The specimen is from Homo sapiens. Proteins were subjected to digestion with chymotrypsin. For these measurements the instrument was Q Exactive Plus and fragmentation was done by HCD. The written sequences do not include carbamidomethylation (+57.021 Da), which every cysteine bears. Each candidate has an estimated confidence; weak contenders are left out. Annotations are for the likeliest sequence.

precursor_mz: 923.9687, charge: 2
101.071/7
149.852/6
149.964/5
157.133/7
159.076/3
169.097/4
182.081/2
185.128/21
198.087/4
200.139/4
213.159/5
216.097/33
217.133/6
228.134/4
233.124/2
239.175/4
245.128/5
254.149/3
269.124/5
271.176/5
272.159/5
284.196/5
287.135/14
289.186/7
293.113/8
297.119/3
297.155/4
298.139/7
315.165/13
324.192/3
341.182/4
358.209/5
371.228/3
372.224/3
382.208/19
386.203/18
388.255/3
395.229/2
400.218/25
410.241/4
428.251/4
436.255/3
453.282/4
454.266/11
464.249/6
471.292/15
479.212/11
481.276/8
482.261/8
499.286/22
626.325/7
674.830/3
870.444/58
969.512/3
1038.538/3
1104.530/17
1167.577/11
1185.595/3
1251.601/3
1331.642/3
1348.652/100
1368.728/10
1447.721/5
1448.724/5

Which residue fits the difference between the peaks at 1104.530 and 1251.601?
Between the peaks lies a gap of 147.071, matching phenylalanine (F), for which the residue mass is 147.068.

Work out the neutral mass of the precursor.
The expression (m/z − 1.00728) × 2 evaluates to 1845.923 Da.

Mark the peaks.
182.081 (y1 +Y); 479.212 (y4 +PAE); 1104.530 (y10); 1251.601 (y11 +F); 1348.652 (y12 +P); 674.830 (y12++); 1447.721 (y13 +V); 185.128 (b2 +LA); 272.159 (b3 +S); 400.218 (b4 +Q); 499.286 (b5 +V); 1368.728 (b13); 293.113 (y2-H2O); 254.149 (b3-H2O); 382.208 (b4-H2O); 481.276 (b5-H2O); 482.261 (b5-NH3); 157.133 (a2); 372.224 (a4); 471.292 (a5); 159.076 (int AS); 169.097 (int PA); 198.087 (int SQ-H2O); 200.139 (int QV-CO); 216.097 (int SQ); 217.133 (int PF-CO); 228.134 (int QV); 245.128 (int PF); 269.124 (int ASQ-H2O); 287.135 (int ASQ); 297.155 (int SQV-H2O); 298.139 (int PAE); 315.165 (int SQV); 386.203 (int ASQV); 626.325 (int PSRLGD); 101.071 (Imm-Q); 1448.724 (y13 13C)

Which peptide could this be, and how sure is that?
LASQVPFPSRLGDPAEY
Estimated confidence: 99%
Alternative assignments: none in contention

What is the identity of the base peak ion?
The signal at m/z 1348.652 is annotated y12: the last 12 residues (PFPSRLGDPAEY), charge 1+.

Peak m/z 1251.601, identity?
Identity of m/z 1251.601: y11 - the last 11 residues (FPSRLGDPAEY), charge 1+.

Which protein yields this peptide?
3-hydroxyacyl-CoA dehydrogenase type-2 (HSD17B10, Q99714), residues 217 to 233.

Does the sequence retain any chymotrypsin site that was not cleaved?
missed=2; after L1 and L11.